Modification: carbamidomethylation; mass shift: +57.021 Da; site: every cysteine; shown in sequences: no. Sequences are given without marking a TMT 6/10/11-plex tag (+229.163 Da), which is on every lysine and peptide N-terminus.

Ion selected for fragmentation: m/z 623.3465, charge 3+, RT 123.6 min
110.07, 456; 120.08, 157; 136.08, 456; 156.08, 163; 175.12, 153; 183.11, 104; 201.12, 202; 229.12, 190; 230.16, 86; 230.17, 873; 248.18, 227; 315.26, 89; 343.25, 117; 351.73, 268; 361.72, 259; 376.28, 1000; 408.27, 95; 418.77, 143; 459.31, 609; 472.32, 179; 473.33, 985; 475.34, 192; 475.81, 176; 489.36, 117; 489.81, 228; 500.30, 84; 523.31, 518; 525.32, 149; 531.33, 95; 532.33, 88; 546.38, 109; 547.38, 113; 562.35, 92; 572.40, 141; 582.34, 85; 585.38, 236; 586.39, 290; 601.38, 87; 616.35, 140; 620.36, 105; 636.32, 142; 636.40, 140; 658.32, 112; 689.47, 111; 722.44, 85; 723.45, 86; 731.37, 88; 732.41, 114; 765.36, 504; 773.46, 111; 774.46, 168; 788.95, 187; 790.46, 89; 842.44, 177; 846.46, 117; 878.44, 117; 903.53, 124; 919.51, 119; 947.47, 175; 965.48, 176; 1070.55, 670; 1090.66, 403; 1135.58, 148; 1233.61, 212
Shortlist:
  DAGYEISLGLM[+15.9949]PK, probability 0.99
Modified residues: oxidation on M11; Calculated monoisotopic mass: 1867.0167 Da; Mass error: +0.5 ppm; Share of listed intensity explained: 34%; Bond coverage: 9 of 12; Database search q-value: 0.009; Protein: Saccharopine dehydrogenase (NAD(+), L-glutamate-forming) (AASS, A0ABI7W0N0); Protein positions: 273-285; Organism: Felis catus; Observed mass: 1867.018 Da; Order not shown by the fragments: D1-Y4
Annotated peaks:
110.07, 456 (?); 120.08, 157 (?); 136.08, 456 (imm Y); 156.08, 163 (?); 175.12, 153 (?); 183.11, 104 (?); 201.12, 202 (?); 229.12, 190 (?); 230.16, 86 (?); 230.17, 873 (whole tag); 248.18, 227 (?); 315.26, 89 (?); 343.25, 117 (?); 351.73, 268 (?); 361.72, 259 (?); 376.28, 1000 (y1); 408.27, 95 (?); 418.77, 143 (?); 459.31, 609 (?); 472.32, 179 (?); 473.33, 985 (y2); 475.34, 192 (?); 475.81, 176 (?); 489.36, 117 (?); 489.81, 228 (?); 500.30, 84 (?); 523.31, 518 (?); 525.32, 149 (?); 531.33, 95 (?); 532.33, 88 (?); 546.38, 109 (?); 547.38, 113 (?); 562.35, 92 (?); 572.40, 141 (?); 582.34, 85 (?); 585.38, 236 (?); 586.39, 290 (?); 601.38, 87 (?); 616.35, 140 (?); 620.36, 105 (y3); 636.32, 142 (b4); 636.40, 140 (?); 658.32, 112 (?); 689.47, 111 (?); 722.44, 85 (?); 723.45, 86 (?); 731.37, 88 (?); 732.41, 114 (?); 765.36, 504 (b5); 773.46, 111 (?); 774.46, 168 (?); 788.95, 187 (?); 790.46, 89 (y5); 842.44, 177 (?); 846.46, 117 (?); 878.44, 117 (b6); 903.53, 124 (?); 919.51, 119 (?); 947.47, 175 (b7-18); 965.48, 176 (b7); 1070.55, 670 (?); 1090.66, 403 (?); 1135.58, 148 (b9); 1233.61, 212 (?)

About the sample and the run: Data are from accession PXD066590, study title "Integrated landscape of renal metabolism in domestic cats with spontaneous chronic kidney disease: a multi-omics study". The sample analysed here came from Felis catus. Sample details: material: kidney cortex. Proteins were subjected to digestion with trypsin. Mass spectrometer used: Orbitrap Fusion Lumos.